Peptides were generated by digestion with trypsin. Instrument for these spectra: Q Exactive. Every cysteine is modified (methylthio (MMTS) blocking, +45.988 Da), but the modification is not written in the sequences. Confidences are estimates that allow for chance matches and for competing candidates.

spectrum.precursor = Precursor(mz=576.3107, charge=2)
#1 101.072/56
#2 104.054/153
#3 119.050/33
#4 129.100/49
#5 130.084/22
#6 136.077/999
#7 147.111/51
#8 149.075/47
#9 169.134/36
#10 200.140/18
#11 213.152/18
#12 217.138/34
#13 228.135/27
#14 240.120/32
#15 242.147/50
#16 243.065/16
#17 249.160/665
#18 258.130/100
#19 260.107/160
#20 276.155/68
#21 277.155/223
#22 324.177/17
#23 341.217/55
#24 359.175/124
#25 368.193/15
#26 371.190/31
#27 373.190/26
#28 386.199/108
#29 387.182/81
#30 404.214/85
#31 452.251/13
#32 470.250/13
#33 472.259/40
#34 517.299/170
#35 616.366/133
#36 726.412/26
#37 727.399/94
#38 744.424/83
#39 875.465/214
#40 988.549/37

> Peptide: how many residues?
9 residues in total.

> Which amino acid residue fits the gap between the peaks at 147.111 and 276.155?
The step is 129.044; glutamate (E) has residue mass 129.043 and matches it.

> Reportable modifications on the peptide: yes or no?
No, nothing to report.

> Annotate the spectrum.
y1+ (147.111), y2+ (276.155), y3+ (404.214), y4+ (517.299), y5+ (616.366), y6+ (744.424), y7+ (875.465), y8+ (988.549), b2+ (277.155), y1-H2O+ (129.100), y3-H2O+ (386.199), y6-H2O+ (726.412), y6-NH3+ (727.399), a2+ (249.160), internal QV-CO (200.140), internal QV (228.135), internal MQ (260.107), internal QVL (341.217), internal MQV (359.175), internal LQE (371.190), internal LMQ (373.190), internal LMQV (472.259), Imm-Q (101.072), Imm-M (104.054), Imm-Y (136.077)

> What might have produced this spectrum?
YLMQVLQEK
Match probability: 0.99

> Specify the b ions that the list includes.
b2.

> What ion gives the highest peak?
The ion at m/z 136.077 is Imm-Y, corresponding to the immonium ion of tyrosine.

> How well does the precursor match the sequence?
By calculation the m/z is 576.3101, which means an error of +1.1 ppm.